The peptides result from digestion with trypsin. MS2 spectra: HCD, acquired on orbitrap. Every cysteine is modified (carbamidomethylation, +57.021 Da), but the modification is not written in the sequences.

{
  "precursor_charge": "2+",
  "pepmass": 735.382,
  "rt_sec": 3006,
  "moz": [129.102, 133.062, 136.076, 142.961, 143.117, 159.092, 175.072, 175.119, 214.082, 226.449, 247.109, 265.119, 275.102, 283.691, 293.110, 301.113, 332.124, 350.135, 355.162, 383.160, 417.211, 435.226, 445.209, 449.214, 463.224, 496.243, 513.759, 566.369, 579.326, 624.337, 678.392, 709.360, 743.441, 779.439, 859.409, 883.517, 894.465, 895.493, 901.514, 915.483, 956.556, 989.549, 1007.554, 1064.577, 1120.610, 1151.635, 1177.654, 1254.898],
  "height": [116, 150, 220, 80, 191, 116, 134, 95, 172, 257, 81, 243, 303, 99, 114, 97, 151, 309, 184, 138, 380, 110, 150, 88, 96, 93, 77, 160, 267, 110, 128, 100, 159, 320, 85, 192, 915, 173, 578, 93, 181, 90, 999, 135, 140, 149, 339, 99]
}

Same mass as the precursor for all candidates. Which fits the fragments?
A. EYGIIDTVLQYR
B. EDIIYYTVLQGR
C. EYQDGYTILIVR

A, that is, EYGIIDTVLQYR. Counting the matched b and y ions gives 10 for A, 1 for B and 3 for C.

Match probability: 99%
Fragment assignments:
y8 1007.55
y7 894.47
y10 1177.65
y6 779.44
b3 350.14
b2-18 275.10
y4 579.33
a2 265.12
Y immonium 136.08
b3-18 332.12
b4-18 445.21
y5 678.39
b2 293.11
a4 435.23
b4 463.22
y1 175.12
y8-18 989.55
y3-17 449.21